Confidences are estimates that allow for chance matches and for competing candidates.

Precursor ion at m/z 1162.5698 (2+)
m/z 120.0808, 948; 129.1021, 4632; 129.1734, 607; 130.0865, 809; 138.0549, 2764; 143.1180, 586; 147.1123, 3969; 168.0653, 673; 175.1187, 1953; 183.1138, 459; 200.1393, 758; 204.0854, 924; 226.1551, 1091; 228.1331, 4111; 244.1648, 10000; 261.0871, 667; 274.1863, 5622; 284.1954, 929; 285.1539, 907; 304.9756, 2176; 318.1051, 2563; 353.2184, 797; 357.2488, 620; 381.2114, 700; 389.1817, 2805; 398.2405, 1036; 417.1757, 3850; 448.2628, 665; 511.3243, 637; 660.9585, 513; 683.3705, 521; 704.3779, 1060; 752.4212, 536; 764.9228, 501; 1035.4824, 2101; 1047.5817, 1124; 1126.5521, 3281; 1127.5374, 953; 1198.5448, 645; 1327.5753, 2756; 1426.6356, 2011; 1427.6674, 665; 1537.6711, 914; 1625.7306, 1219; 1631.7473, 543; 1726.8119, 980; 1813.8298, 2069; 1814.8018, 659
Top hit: GIINLSTAQVEYSEDQQAMVK
Estimated probability: 99%
Competing matches: n/a
Modifications: none; Calculated monoisotopic mass: 2323.1366 Da; Precursor error: -5.0 ppm; Cleavages seen: 12 of 20; Protein: Kinesin-like protein KIF1B (Kif1b, Q60575); Residues whose order the peaks leave open: G1-I3, A8-Q9, S13-D15, A18-V20
Labelled peaks: [(129.1021, "y1-H2O"), (130.0865, "y1-NH3"), (143.1180, "a2"), (147.1123, "y1"), (284.1954, "b3"), (381.2114, "b4-NH3"), (398.2405, "b4"), (448.2628, "y4"), (511.3243, "b5"), (704.3779, "y6"), (752.4212, "b8-H2O"), (1035.4824, "y9"), (1198.5448, "y10"), (1327.5753, "y11"), (1426.6356, "y12"), (1537.6711, "y13-NH3"), (1625.7306, "y14"), (1726.8119, "y15"), (1813.8298, "y16")]

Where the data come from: Sampled organism(s): Mus musculus. Conditions of this sample: material: male germ cells; fraction: fraction 2. Cleaved with trypsin. Instrument and fragmentation method: Q Exactive HF, HCD.